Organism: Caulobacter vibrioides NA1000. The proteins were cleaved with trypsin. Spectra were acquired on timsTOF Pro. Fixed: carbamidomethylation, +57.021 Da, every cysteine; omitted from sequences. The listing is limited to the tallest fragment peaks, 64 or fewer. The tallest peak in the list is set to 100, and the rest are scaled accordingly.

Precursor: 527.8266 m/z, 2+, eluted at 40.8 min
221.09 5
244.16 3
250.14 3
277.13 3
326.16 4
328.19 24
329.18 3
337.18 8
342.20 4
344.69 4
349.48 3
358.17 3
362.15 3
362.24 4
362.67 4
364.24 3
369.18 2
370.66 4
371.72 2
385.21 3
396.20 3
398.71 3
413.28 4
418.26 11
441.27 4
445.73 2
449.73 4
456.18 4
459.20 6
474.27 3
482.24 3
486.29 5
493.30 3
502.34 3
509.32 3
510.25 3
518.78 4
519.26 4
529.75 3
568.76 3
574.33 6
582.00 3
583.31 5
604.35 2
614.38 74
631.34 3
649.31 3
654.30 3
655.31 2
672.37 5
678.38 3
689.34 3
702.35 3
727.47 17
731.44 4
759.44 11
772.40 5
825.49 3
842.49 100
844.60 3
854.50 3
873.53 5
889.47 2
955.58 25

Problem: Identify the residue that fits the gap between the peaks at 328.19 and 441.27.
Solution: The gap is 113.08, which matches leucine or isoleucine (L/I), residue mass 113.08.

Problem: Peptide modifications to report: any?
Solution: No reportable modification.

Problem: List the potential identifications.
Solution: VLDLPVGTIK
Probability correct: 99%

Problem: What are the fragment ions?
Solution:
y4: 418.26
y6 +PV: 614.38
y7 +L: 727.47
y7^2: 364.24
y8 +D: 842.49
y9 +L: 955.58
b3 +VLD: 328.19
b4 +L: 441.27
int. LDL: 342.20